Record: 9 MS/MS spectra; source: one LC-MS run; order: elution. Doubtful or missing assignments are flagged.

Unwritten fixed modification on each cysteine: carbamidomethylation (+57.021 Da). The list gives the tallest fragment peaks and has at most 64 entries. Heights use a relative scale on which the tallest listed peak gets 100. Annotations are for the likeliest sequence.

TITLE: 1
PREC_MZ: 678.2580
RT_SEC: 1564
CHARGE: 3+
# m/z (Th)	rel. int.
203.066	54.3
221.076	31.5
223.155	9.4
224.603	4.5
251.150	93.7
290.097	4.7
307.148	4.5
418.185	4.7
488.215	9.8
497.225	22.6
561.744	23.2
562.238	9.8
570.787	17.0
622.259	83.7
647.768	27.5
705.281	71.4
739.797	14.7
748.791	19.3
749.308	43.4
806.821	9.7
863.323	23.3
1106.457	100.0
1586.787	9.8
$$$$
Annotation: [(221.076, "y(2) +DS"), (418.185, "b(7)++"), (497.225, "b(9)++ +SA"), (561.744, "b(10)++ +E"), (647.768, "b(12)++ +GD"), (705.281, "b(13)++ +D"), (748.791, "b(14)++ +S"), (863.323, "b(16)++ +ND"), (203.066, "y(2)-H2O"), (290.097, "y(3)-H2O"), (488.215, "b(9)-H2O++"), (739.797, "b(14)-H2O++")]
Proposed peptides: {"ERPEHADSAEGDDSNDSDS": "probable, 90%"}
Formula: C76H113N25O41
Calculated mass: 2031.7526 Da
Measured neutral mass: 2031.752 Da

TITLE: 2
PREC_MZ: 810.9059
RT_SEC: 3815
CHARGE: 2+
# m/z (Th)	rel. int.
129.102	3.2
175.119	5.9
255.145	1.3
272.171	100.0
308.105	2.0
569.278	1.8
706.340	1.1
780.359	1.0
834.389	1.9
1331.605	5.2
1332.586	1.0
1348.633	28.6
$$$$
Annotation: [(175.119, "y(1) +R"), (272.171, "y(2) +P"), (569.278, "b(5)"), (706.340, "b(6) +H"), (1348.633, "b(12)"), (255.145, "y(2)-NH3"), (1331.605, "b(12)-NH3")]
Proposed peptides: {"IGFHNHQQSALDPR at M+1": "probable, 90%"}
Formula: C70H106N24O21
Calculated mass: 1618.7964 Da
Measured neutral mass: 1619.797 Da (M+1 peak)

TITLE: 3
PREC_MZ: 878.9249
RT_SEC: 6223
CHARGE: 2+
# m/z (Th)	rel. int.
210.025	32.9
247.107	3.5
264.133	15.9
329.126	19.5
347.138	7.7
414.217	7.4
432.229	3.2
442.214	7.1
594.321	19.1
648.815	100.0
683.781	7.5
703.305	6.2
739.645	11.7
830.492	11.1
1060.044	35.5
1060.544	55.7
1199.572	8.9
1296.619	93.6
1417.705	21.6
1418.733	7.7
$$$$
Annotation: [(703.305, "y(6)"), (1199.572, "y(11)"), (1296.619, "y(12) +P"), (648.815, "y(12)++"), (347.138, "b(4)"), (329.126, "b(4)-H2O"), (442.214, "b(5)-H2O"), (594.321, "internal-PPAAEK")]
Proposed peptides: {"AMGSLPPAAEKPQEQMA at M+1": "probable, 90%"}
Formula: C74H122N20O25S2
Calculated mass: 1754.8331 Da
Measured neutral mass: 1755.835 Da (M+1 peak)

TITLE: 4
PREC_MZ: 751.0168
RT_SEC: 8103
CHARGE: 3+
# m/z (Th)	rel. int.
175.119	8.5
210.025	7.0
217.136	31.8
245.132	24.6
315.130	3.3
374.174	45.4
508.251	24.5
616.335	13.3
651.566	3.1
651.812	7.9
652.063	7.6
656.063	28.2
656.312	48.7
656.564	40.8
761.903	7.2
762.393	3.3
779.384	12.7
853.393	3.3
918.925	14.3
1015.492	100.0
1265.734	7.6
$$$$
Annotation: [(175.119, "y(1) +R"), (853.393, "y(15)++"), (918.925, "y(16)++ +M"), (315.130, "b(4)")]
Proposed peptides: {"DAAGVMSMNFGPMNRPGGERR at M+1": "uncertain, 60%", "anything else": "uncertain, 40%"}
Measured neutral mass: 2250.029 Da (M+1 peak)

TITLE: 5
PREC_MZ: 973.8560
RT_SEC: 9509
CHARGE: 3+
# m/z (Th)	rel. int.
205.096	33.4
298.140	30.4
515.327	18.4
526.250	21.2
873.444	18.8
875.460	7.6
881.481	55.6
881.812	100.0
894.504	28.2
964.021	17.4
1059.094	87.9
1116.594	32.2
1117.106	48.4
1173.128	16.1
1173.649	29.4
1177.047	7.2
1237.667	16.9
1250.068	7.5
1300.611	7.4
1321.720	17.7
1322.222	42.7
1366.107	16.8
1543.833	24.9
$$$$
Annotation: [(894.504, "y(9)"), (1059.094, "y(20)++"), (1116.594, "y(21)++ +D"), (1173.128, "y(22)++ +I"), (1237.667, "y(23)++ +E"), (1321.720, "y(25)++ +PA"), (881.481, "y(25)+++"), (205.096, "b(2) +GF"), (298.140, "internal-PAE"), (526.250, "internal-PAEID"), (881.812, "y(25)+++ isotope"), (1117.106, "y(21)++ isotope"), (1322.222, "y(25)++ isotope")]
Proposed peptides: {"GFAPAEIDPIGYHAITKLEPADKPAAPK at M+2": "probable, 90%"}
Formula: C135H209N33O39
Calculated mass: 2916.5385 Da
Measured neutral mass: 2918.546 Da (M+2 peak)

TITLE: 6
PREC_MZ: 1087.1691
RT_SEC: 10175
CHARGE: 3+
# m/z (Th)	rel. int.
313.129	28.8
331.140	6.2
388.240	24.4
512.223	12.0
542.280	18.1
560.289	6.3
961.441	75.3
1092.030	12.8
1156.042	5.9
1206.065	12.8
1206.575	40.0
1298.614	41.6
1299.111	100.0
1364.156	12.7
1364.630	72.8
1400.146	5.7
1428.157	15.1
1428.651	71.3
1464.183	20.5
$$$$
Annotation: [(388.240, "y(3) +GRR"), (560.289, "y(5) +GD"), (1092.030, "y(19)++"), (1156.042, "y(20)++ +Q"), (1206.575, "y(21)++ +T"), (1299.111, "y(23)++ +GQ"), (1364.630, "y(24)++ +M"), (1400.146, "y(25)++ +A"), (1428.651, "y(26)++ +G"), (1464.183, "y(27)++ +A"), (331.140, "b(3) +GSW"), (542.280, "y(5)-H2O"), (313.129, "b(3)-H2O"), (512.223, "b(6)-H2O")]
Proposed peptides: {"GSWAGAMGQTQFIPTTYDTHAVDFDGDGRR at M+2": "probable, 90%"}
Formula: C141H205N41O47S
Calculated mass: 3256.4632 Da
Measured neutral mass: 3258.485 Da (M+2 peak)

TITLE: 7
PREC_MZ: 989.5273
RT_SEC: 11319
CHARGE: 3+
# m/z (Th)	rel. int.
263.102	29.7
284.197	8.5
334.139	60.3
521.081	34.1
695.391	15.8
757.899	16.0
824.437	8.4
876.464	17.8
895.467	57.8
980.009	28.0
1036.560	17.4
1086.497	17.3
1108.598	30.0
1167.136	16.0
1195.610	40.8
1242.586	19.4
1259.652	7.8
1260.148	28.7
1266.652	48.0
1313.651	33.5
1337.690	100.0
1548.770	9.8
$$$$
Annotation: [(695.391, "y(7)"), (824.437, "y(8) +E"), (895.467, "y(9) +A"), (1108.598, "y(12) +GGV"), (1195.610, "y(13) +S"), (1266.652, "y(14) +A"), (1337.690, "y(15) +A"), (980.009, "y(20)++"), (1036.560, "y(21)++ +I"), (1259.652, "y(25)++"), (284.197, "b(3) +IGL"), (757.899, "b(13)++"), (876.464, "b(16)-H2O++"), (334.139, "internal-DAF"), (1260.148, "y(25)++ isotope")]
Proposed peptides: {"IGLYDAFLIKENHIAASGGVAEAVAAAHR at M+2": "probable, 90%"}
Formula: C133H210N38O39
Calculated mass: 2963.5617 Da
Measured neutral mass: 2965.560 Da (M+2 peak)

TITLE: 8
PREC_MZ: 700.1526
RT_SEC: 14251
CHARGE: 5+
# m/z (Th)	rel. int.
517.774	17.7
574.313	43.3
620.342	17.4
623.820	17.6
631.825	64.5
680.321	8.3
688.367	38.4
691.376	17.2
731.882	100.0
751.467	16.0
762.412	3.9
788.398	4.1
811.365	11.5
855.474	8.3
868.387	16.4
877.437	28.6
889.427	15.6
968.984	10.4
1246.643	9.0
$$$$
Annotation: [(517.774, "y(9)++"), (574.313, "y(10)++ +L"), (631.825, "y(11)++ +D"), (688.367, "y(12)++ +I"), (731.882, "y(13)++ +S"), (788.398, "b(8)")]
Proposed peptides: {"ALPSSFQGAFLHSAEFDNLSIDLGTFDRVSPR at M+2": "outside chance, 30%", "ALPSSFQGAFLHSAEFDNLSLDLGTFDRVSPR at M+2": "outside chance, 30%", "anything else": "uncertain, 40%"}
Measured neutral mass: 3495.727 Da (M+2 peak)

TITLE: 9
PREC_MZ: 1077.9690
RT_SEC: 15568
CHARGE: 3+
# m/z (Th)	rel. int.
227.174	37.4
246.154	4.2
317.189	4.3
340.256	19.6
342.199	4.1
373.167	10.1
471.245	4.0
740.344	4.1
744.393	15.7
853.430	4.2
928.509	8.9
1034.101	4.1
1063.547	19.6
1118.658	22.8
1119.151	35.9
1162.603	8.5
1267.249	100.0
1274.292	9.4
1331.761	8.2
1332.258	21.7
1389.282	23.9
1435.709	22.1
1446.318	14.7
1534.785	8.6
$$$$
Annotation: [(1118.658, "y(19)++"), (1267.249, "y(22)++ +PSL"), (1331.761, "y(23)++ +E"), (1389.282, "y(24)++ +D"), (227.174, "b(2) +LL"), (340.256, "b(3) +L"), (342.199, "y(5)-H2O++"), (471.245, "internal-LLDE"), (1119.151, "y(19)++ isotope"), (1332.258, "y(23)++ isotope")]
Proposed peptides: {"LLLLDEPSLGLAPIIIQQIFDIIEQLRR at M+2": "uncertain, 60%", "anything else": "uncertain, 40%"}
Measured neutral mass: 3230.885 Da (M+2 peak)

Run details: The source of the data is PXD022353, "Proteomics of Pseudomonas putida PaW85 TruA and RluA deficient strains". Source organism: Pseudomonas putida KT2440. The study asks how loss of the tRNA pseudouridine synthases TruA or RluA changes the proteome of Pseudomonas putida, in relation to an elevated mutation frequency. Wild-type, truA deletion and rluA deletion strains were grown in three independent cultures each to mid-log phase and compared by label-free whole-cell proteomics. Sample details: strain: PaW85 (KT2440 isogenic); material: whole cells; genotype: truA deletion; medium: M9 glucose + casamino acids; time: mid-log phase. The peptides result from digestion with trypsin. The experiment used LTQ Orbitrap XL as its mass spectrometer.